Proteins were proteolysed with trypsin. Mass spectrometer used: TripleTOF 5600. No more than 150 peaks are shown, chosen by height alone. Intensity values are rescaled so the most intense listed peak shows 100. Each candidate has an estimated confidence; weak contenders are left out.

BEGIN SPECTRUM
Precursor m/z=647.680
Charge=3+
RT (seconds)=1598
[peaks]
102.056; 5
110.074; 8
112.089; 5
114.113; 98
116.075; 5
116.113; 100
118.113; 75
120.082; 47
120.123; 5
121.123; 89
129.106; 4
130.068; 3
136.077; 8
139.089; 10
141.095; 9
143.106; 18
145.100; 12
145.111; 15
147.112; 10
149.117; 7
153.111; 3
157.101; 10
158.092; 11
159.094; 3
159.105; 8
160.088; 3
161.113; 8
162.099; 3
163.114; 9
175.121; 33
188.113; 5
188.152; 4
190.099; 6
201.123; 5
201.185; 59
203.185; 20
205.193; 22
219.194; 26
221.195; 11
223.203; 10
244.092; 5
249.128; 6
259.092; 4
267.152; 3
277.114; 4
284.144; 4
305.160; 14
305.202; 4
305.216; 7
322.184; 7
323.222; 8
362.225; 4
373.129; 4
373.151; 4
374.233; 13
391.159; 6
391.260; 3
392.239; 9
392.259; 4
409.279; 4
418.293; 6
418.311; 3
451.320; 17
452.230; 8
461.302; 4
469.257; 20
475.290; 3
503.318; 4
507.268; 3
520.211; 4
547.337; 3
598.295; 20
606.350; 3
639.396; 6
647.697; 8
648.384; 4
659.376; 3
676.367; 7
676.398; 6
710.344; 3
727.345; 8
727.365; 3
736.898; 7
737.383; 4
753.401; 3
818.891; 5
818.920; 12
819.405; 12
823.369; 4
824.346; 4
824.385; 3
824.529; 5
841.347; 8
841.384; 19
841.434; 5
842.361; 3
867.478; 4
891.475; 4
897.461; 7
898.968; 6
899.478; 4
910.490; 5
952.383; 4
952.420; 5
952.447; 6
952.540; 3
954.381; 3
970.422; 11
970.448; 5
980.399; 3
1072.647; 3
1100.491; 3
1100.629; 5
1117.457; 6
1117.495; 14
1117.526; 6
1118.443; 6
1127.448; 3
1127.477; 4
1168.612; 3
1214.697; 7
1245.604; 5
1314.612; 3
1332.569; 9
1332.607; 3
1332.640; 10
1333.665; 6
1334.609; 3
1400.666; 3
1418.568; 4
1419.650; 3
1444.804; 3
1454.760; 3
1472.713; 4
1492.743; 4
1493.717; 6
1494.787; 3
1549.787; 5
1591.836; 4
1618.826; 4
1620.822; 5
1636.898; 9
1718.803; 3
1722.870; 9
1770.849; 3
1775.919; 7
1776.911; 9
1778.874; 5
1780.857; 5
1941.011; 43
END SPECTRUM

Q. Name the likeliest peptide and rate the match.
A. (itraq8)-SK(itraq8)FENEEFFR 0.99

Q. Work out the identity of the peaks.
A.
ion	m/z
E immonium	102.056
reporter ion	114.113
reporter ion	116.113
reporter ion	118.113
y_1-17	158.092
y_1-17 M+1	159.094
y_1	175.121
y_2-17	305.160
y_2	322.184
int FEN-18	373.151
int FEN	391.159
b_1	392.239
y_3-17	452.230
y_3	469.257
y_4	598.295
y_5	727.345
b_7^2	736.898
y_6-18	823.369
y_6-17	824.346
b_2	824.529
y_6	841.384
y_7-18	952.420
y_7	970.422
y_8	1117.495
b_5	1214.697
b_7-18	1454.760
y_9	1549.787

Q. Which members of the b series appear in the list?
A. b1, b2, b5 and b7.

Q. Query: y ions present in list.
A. y1, y2, y3, y4, y5, y6, y7, y8 and y9.

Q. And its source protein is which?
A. Core-binding factor subunit beta (CBFB, A0ABI7W7R0), residues 10 to 19 (other genes whose proteins hold it: 1).